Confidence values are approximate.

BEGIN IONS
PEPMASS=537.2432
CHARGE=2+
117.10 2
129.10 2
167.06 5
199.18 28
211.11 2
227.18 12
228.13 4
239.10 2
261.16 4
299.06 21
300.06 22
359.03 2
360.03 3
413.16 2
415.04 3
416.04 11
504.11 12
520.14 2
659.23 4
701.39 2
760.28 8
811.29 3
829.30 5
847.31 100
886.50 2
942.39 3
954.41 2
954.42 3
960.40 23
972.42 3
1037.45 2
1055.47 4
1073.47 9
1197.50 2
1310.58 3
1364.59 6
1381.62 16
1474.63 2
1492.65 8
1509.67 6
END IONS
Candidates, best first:
- ILSTMDSPST with a sodium ion in place of a proton (+21.982 Da); the site is not settled (very likely)
Source protein: Acetyl-CoA carboxylase 1 (ACACA, Q13085)
Residues: 2337-2346
Measured neutral mass: 1072.472 Da
Annotated peaks: y6 (659.23) | y7 (760.28) | y8 (847.31) | y9 (960.40) | b2 (227.18) | b9 (954.42) | y8-H2O (829.30) | y9-H2O (942.39) | a2 (199.18)

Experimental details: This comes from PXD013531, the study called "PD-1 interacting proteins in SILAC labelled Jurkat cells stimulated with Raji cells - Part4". The origin of the sample is Homo sapiens. Experimental condition: strain: Jurkat T cells with heavy-labelled Raji B cells; material: PD-1-OST affinity-purified complexes from cell lysate; extract: Strep-Tactin affinity purification. Enzymatic digestion was performed using trypsin. Analysis was carried out on Orbitrap Fusion Lumos. The peak lists were processed by MaxQuant, which moves fragments of known charge to their 1+ m/z.